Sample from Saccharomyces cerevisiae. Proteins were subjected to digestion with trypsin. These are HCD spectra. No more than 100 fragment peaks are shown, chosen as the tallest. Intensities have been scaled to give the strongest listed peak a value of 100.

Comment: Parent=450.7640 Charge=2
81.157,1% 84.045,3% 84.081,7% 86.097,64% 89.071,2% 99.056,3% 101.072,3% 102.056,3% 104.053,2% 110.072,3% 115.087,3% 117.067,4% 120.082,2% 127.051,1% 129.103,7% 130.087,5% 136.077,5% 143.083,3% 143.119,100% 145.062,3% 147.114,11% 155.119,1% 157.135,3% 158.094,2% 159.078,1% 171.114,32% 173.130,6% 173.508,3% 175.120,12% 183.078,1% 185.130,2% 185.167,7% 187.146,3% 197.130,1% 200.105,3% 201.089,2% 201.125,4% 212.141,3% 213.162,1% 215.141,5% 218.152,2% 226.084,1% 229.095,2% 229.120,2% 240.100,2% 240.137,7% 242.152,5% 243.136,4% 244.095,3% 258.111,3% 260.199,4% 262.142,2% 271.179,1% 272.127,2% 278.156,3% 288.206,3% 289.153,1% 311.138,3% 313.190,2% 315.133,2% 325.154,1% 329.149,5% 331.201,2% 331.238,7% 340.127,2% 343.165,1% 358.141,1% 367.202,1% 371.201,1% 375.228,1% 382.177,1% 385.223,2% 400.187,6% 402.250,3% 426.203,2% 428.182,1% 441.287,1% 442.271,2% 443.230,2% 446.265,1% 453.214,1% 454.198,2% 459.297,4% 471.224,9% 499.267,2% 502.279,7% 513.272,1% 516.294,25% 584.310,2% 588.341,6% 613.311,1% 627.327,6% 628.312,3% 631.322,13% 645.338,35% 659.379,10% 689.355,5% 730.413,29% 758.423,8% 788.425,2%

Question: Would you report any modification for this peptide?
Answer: No, none.

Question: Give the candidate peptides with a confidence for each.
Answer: AVAAEQALK
P(correct): 99%

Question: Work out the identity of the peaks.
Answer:
  84.045 imm. E-H2O
  84.081 imm. K-NH3
  86.097 imm. L/I
  101.072 imm. Q
  102.056 imm. E
  115.087 int AA-CO
  129.103 y1-H2O
  130.087 y1-NH3
  143.083 int AA
  143.119 a2
  147.114 y1
  157.135 int AL-CO
  171.114 b2
  183.078 int AE-H2O
  185.130 int AL
  200.105 int QA
  201.089 int AE
  240.100 int EQ-H2O
  242.152 b3
  258.111 int EQ
  260.199 y2
  272.127 int AAE
  311.138 int AEQ-H2O
  313.190 b4
  329.149 int AEQ
  331.238 y3
  400.187 int AAEQ
  441.287 y4-H2O
  442.271 y4-NH3
  459.297 y4
  588.341 y5
  659.379 y6
  730.413 y7